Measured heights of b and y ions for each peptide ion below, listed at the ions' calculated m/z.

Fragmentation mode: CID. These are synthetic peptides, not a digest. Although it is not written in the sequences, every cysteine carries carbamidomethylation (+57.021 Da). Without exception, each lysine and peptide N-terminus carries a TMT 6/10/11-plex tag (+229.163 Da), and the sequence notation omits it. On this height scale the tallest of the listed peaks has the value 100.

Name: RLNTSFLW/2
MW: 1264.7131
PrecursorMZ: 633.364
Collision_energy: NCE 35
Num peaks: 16
205.097 5 y1
318.181 7 y2
357.727 2 b4++
386.271 3 b1
401.243 8 b5++
465.250 5 y3
474.777 58 b6++
499.355 2 b2
531.319 100 b7++
552.282 6 y4
613.398 4 b3
714.446 1 b4
767.372 2 y6
801.478 6 b5
948.546 25 b6
1061.630 17 b7

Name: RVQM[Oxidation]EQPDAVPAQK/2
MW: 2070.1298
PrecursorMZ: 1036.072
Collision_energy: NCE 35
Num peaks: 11
376.276 8 y1
672.424 100 y4
771.493 8 y5
842.530 85 y6
843.440 23 y13++
889.476 8 b5
957.557 8 y7
1017.535 15 b6
1054.609 15 y8
1229.615 46 b8
1399.720 38 b10

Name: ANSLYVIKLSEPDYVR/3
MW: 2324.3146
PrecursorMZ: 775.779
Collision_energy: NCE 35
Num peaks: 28
301.207 3 b1
415.250 4 b2
437.251 38 y3
489.748 3 y8++
502.282 5 b3
552.278 1 y4
615.366 11 b4
649.330 35 y5
668.377 7 y9++
674.424 40 b8++
724.919 11 y10++
730.966 30 b9++
778.373 4 y6
839.003 75 b11++
855.985 5 y12++
865.405 13 y7
877.498 10 b6
887.529 1 b12++
912.527 4 y13++
945.043 100 b13++
956.043 5 y14++
978.489 11 y8
990.582 7 b7
1013.065 7 y15++
1026.574 13 b14++
1076.109 13 b15++
1335.747 2 y9
1448.831 1 y10